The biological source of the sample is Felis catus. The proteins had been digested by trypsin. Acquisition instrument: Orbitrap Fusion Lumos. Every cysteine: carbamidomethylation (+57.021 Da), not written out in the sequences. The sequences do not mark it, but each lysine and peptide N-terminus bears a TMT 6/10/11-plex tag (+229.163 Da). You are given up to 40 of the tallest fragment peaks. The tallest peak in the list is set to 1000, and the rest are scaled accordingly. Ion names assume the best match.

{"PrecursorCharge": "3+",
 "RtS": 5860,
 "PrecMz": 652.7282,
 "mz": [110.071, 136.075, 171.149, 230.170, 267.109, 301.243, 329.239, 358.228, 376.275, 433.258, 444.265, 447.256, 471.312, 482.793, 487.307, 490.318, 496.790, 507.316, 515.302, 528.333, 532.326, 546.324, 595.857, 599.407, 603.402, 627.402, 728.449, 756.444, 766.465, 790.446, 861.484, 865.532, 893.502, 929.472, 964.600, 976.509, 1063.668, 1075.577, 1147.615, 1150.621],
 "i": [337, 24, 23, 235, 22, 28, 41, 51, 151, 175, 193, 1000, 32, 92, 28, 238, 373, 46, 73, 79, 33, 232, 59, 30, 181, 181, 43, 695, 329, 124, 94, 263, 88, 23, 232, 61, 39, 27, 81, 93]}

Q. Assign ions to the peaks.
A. y1 376.28; y2 490.32; y3 603.40; y4 766.47; y5 865.53; y6 964.60; y7 1063.67; b1 358.23; b2 471.31; b3 528.33; b4 627.40; b5 756.44; b6 893.50; b6(2+) 447.26; b7(2+) 496.79; b8(2+) 546.32; b9(2+) 595.86; a4 599.41; a5 728.45; int(EH) 267.11; imm. H 110.07; imm. Y 136.08; tag ion 230.17

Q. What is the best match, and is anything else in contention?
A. QIGVEHVVVYINK [99%]

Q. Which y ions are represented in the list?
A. y1, y2, y3, y4, y5, y6 and y7.

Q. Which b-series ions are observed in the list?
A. b1, b2, b3, b4, b5, b6, b7, b8 and b9.

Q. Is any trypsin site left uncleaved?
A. No site was missed.

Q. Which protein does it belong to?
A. Elongation factor Tu (TUFM, A0ABI7Z494), residues 441 to 453.